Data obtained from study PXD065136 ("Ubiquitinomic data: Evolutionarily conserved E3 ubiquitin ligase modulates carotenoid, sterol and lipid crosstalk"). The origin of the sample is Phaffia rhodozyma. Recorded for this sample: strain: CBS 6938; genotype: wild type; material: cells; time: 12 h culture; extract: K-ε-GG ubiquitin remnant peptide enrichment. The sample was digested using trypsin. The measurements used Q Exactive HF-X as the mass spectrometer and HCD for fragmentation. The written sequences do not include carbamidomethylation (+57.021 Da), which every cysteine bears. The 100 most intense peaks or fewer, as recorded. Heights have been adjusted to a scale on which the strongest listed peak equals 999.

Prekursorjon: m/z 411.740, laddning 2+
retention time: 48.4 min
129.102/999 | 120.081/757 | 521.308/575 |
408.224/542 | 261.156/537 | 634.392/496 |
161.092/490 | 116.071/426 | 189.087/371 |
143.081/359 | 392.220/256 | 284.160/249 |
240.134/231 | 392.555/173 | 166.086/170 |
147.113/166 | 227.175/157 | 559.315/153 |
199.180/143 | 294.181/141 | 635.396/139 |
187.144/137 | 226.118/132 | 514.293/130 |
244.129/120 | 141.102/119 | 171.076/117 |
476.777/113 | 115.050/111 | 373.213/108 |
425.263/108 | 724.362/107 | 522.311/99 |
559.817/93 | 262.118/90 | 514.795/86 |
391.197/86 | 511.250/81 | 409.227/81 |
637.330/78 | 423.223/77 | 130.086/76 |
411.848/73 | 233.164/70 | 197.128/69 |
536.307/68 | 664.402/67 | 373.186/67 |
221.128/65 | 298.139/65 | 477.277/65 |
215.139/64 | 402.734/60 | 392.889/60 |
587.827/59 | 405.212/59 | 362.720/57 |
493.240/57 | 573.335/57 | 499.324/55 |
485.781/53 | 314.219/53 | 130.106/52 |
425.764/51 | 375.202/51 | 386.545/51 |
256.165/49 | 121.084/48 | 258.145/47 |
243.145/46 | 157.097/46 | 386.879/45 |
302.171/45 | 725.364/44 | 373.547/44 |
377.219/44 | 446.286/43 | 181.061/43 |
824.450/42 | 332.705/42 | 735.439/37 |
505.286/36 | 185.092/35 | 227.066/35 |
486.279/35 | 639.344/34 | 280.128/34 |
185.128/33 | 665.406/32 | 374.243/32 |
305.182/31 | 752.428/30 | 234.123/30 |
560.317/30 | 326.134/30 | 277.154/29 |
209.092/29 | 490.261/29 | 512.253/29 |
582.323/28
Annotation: {"147.113": "y1 +K", "261.156": "y2 +N", "408.224": "y3 +F", "521.308": "y4 +L", "634.392": "y5 +L", "735.439": "y6 +T", "189.087": "b2 +ST", "302.171": "b3 +L", "129.102": "y1-H2O", "130.086": "y1-NH3", "243.145": "y2-H2O", "244.129": "y2-NH3", "391.197": "y3-NH3", "171.076": "b2-H2O", "284.160": "b3-H2O", "161.092": "a2", "402.734": "precursor-H2O(2+)", "187.144": "internal TL-CO", "197.128": "internal TL-H2O", "199.180": "internal LL-CO", "215.139": "internal TL", "227.175": "internal LL", "234.123": "internal FN-CO", "262.118": "internal FN", "374.243": "internal LLF", "375.202": "internal LFN", "120.081": "imm(F)", "121.084": "imm(F) M+1", "130.106": "y1-H2O M+1", "409.227": "y3 M+1", "522.311": "y4 M+1", "635.396": "y5 M+1"}
Best candidate: STLLFNK
Conf.: 99%
Alternatives: nothing close
Mods: none | Molecular formula: C38H63N9O11 | Calculated monoisotopic mass: 821.4647 Da | Bond coverage: 6 of 6 | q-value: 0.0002 | Precursor neutral mass: 821.465 Da